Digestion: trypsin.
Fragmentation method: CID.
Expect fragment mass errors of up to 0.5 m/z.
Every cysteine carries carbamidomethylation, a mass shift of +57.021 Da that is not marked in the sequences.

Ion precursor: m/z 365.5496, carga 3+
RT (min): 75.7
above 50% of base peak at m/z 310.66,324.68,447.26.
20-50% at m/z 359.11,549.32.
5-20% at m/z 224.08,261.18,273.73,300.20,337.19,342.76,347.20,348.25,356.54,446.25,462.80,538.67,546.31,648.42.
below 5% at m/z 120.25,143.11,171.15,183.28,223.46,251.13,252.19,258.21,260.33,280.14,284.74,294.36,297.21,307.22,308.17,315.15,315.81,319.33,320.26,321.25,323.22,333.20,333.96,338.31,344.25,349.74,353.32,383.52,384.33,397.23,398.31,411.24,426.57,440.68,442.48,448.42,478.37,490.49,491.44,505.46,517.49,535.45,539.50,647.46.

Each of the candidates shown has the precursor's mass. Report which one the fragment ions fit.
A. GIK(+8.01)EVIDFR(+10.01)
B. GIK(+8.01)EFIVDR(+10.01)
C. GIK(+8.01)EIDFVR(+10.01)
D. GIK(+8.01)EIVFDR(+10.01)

GIK(+8.01)EIVFDR(+10.01), candidate D.

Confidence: 98%
Fragment ions: 300.20 y2; 447.26 y3; 224.08 y3++; 546.31 y4; 273.73 y4++; 462.80 y7++; 549.32 b5; 648.42 b6; 324.68 b6++; 321.25 y5-H2O++; 315.81 b6-H2O++; 448.42 y3 13C